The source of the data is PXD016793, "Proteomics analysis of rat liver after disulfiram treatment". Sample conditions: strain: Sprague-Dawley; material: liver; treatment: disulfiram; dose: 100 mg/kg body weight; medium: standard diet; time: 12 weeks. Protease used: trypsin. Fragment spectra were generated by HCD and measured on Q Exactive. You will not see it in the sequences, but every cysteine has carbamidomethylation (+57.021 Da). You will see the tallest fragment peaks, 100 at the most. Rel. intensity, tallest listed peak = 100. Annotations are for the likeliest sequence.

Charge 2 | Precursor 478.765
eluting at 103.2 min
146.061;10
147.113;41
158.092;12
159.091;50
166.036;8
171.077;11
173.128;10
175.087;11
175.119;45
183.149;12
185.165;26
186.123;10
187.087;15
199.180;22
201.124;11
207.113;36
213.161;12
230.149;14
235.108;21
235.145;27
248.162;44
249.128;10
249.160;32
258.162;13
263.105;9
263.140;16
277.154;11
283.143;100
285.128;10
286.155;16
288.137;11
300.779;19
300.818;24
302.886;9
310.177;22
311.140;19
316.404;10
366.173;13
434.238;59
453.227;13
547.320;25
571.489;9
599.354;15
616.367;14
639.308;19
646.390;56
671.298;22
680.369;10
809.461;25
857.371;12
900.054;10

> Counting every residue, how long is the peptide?
7 residues in total.

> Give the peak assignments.
147.113  y1 +K
248.162  y2 +T
434.238  y3 +W
547.320  y4 +I
646.390  y5 +V
809.461  y6 +Y
311.140  b2 +FY
230.149  y2-H2O
283.143  a2
185.165  VI-CO internal
213.161  VI internal
235.145  YV-CO internal
263.140  YV internal
288.137  WT internal
159.091  imm(W)

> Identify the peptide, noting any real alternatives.
FYVIWTK (confidence 0.99)

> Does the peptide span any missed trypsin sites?
No.